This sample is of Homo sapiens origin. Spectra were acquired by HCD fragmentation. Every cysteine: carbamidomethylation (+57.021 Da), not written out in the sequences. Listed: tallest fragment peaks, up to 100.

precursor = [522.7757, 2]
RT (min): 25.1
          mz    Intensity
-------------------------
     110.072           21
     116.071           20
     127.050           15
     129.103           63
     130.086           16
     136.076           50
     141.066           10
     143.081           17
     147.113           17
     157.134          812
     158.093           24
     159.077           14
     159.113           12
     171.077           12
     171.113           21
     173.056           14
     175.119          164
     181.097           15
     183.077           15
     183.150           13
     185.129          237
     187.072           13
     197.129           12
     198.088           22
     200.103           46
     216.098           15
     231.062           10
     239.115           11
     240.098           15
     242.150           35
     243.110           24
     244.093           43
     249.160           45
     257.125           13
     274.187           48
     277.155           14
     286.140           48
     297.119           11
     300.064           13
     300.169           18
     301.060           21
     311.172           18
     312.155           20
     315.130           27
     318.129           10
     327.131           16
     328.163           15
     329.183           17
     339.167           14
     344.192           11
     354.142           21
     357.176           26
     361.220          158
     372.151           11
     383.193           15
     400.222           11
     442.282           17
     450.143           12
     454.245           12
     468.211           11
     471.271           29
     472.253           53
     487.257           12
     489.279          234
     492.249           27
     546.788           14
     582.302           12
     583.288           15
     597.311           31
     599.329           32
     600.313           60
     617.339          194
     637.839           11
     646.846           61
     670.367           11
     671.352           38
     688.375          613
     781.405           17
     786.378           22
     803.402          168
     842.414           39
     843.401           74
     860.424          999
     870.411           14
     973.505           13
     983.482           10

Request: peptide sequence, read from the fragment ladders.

Precursor: m/z 522.7757; charge: 2+; neutral mass: 1043.537 Da.

y ladder (C-terminus first), start = water + proton (19.018):
y1 175.119: +156.101 = R
y2 274.187: +99.068 = V
y3 361.220: +87.033 = S
y4 489.279: +128.059 = Q
y5 617.339: +128.060 = Q
y6 688.375: +71.036 = A
y7 803.402: +115.027 = D
y8 860.424: +57.022 = G
y9 973.505: +113.081 = L/I
The whole peptide (MH+) lies 71.04 above the last y ion, matching A

b series, read from the N-terminus, beginning at a proton (1.007):
b2 185.129: +184.122 = tentatively A + L/I, order unknown
b3 242.150: +57.021 = G
b4 357.176: +115.026 = D

The peptide comes out as ALGDAQQSVR, calculated mass 1043.536 Da. The masses do not tell L from I, so that choice is not read from the ladders.

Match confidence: 99%
Annotated peaks:
860.424 y8
157.134 a2
688.375 y6
185.129 b2
489.279 y4
617.339 y5
803.402 y7
175.119 y1
361.220 y3
843.401 y8-NH3
600.313 y5-NH3
472.253 y4-NH3
274.187 y2
286.140 internal LGD
200.103 internal AQ
244.093 internal GDA
842.414 y8-H2O
671.352 y6-NH3
242.150 b3
599.329 y5-H2O
471.271 y4-H2O
315.130 internal DAQ
357.176 b4
158.093 y1-NH3
786.378 y7-NH3
198.088 internal QS-H2O
171.113 internal LG
300.169 y5-H2O++
329.183 a4
216.098 internal QS
328.163 internal AQQ
339.167 b4-H2O
159.077 internal DA-CO
173.056 internal GD
973.505 y9
257.125 internal QQ
187.072 internal DA
487.257 y9++
670.367 y6-H2O
372.151 internal GDAQ
344.192 y3-NH3